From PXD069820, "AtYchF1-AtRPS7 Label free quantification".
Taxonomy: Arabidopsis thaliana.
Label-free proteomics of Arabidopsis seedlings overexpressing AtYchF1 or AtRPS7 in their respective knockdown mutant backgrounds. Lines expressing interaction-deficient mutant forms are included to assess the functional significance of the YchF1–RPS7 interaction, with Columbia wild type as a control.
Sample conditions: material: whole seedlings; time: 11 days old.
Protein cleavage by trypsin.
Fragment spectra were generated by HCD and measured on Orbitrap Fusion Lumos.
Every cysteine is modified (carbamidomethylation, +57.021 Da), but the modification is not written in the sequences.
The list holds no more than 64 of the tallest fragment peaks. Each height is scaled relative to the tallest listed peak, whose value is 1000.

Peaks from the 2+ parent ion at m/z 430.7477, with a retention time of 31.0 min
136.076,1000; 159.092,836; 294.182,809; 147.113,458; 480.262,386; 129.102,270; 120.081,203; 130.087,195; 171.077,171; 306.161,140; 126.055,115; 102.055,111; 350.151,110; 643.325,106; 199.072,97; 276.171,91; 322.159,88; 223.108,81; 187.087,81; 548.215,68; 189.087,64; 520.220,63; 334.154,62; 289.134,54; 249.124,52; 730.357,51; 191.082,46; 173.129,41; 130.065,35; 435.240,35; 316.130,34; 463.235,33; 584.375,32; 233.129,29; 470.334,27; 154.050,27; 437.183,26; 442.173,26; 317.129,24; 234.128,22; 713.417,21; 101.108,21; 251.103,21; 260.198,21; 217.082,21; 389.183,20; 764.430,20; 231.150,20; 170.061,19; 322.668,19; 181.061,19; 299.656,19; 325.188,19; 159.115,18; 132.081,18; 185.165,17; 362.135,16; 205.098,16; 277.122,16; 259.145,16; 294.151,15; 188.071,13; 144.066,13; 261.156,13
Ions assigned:
* 147.113 = y1+ +K
* 260.198 = y2+ +L
* 470.334 = y4+ +PI
* 584.375 = y5+ +N
* 713.417 = y6+ +E
* 277.122 = b2+ +FE
* 129.102 = y1-H2O+
* 130.087 = y1-NH3+
* 249.124 = a2+
* 101.108 = imm. K
* 102.055 = imm. E
* 120.081 = imm. F
Interpretation: FENPILK 99%
Chemical formula: C41H65N9O11; Share of listed intensity explained: 22%; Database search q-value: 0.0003; Measured neutral mass: 859.481 Da